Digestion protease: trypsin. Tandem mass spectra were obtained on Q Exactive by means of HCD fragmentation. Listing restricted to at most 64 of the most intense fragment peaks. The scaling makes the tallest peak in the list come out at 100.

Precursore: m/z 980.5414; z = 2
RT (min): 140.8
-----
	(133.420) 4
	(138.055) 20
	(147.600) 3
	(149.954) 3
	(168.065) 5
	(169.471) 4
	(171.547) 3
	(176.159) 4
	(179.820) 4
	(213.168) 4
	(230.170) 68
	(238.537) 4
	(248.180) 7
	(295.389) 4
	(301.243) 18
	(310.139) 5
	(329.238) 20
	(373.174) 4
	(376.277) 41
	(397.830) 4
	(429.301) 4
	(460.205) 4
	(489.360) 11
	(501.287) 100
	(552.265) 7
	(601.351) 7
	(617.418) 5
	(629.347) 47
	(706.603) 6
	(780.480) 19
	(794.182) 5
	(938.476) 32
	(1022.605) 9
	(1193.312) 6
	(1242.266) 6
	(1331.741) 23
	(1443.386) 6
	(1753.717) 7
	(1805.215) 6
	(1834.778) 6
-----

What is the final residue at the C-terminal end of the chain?
Lysine (K)

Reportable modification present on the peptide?
Yes, record a TMT 6/10/11-plex tag on the N-terminus and a TMT 6/10/11-plex tag on K13.

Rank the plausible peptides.
* (+229.16)-VGDQPPDIEYQIK(+229.16), probability 99%

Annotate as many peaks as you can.
230.170 -> intact tag | 301.243 -> a1 | 310.139 -> int(PPD) | 329.238 -> b1 | 376.277 -> y1 | 489.360 -> y2 | 501.287 -> b3 | 552.265 -> int(PPDIE) | 601.351 -> a4 | 617.418 -> y3 | 629.347 -> b4 | 780.480 -> y4 | 938.476 -> b7 | 1022.605 -> y6 | 1331.741 -> y9

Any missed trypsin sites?
None present.